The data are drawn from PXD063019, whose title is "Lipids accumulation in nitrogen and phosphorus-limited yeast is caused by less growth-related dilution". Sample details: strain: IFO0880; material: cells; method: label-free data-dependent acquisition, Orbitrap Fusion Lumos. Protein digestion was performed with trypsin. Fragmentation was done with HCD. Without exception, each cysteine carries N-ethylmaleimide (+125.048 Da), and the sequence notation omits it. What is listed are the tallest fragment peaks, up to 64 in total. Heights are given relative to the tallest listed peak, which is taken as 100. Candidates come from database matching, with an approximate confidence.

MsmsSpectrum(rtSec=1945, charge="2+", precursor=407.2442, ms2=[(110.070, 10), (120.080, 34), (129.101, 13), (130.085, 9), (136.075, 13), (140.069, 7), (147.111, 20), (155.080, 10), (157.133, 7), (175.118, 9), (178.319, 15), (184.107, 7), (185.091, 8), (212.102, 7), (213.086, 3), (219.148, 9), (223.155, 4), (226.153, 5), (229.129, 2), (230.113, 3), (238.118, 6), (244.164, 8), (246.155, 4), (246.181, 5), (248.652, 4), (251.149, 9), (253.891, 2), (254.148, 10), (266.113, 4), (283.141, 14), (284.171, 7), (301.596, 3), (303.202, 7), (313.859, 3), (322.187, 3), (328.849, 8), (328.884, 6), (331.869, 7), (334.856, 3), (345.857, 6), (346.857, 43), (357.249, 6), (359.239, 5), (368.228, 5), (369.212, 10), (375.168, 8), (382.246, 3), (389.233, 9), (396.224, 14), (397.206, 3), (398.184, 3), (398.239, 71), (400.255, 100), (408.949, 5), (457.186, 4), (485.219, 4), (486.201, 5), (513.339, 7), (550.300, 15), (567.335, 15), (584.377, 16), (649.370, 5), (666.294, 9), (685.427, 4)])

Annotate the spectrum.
{"y1 +K": 147.111, "y2 +V": 246.181, "y3 +G": 303.202, "y4 +P": 400.255, "y5 +I": 513.339, "y6 +A": 584.377, "y7 +T": 685.427, "b2 +QT": 230.113, "y1-H2O": 129.101, "y1-NH3": 130.085, "y4-H2O": 382.246, "b2-H2O": 212.102, "b2-NH3": 213.086, "b3-H2O": 283.141, "b4-H2O": 396.224, "b4-NH3": 397.206, "b6-H2O": 550.300, "b7-H2O": 649.370, "prec-H2O^2": 398.239, "internal PG": 155.080, "internal PGV": 254.148}

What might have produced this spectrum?
QTAIPGVK
Confidence in the match: 99%

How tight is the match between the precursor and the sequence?
Calculated m/z 407.2451 implies an error of -2.2 ppm.

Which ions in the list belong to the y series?
y1, y2, y3, y4, y5, y6 and y7.